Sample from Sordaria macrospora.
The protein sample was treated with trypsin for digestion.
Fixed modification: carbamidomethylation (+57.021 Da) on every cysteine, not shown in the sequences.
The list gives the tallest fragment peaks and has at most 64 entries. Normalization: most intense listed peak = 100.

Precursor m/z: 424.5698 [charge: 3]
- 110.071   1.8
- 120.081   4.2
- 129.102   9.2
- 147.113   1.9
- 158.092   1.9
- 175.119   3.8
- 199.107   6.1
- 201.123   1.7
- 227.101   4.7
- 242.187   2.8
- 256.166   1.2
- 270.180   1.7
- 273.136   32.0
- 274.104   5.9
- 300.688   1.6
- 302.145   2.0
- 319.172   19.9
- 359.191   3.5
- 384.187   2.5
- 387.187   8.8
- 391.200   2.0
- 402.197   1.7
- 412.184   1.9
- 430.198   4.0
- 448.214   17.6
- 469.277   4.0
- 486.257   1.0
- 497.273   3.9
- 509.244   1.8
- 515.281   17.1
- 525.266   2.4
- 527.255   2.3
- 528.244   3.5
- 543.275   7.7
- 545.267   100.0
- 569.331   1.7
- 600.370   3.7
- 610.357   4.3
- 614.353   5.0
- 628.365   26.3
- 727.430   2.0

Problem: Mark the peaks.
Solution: 175.119: y1+, 319.172: y3+, 448.214: y4+, 545.267: y5+, 273.136: y5++, 242.187: b2+, 515.281: b5+, 628.365: b6+, 727.430: b7+, 158.092: y1-NH3+, 302.145: y3-NH3+, 527.255: y5-H2O+, 528.244: y5-NH3+, 497.273: b5-H2O+, 610.357: b6-H2O+, 600.370: a6+, 199.107: int(PE-CO), 227.101: int(PE), 274.104: int(SAD), 387.187: int(SADI), 402.197: int(KSAD)

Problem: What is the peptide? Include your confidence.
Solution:
  IKSADIVPESGR	0.98

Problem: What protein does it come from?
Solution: NADP-dependent oxidoreductase domain-containing protein (SMACR_09251, A0A8S8ZJJ8), residues 252 to 263.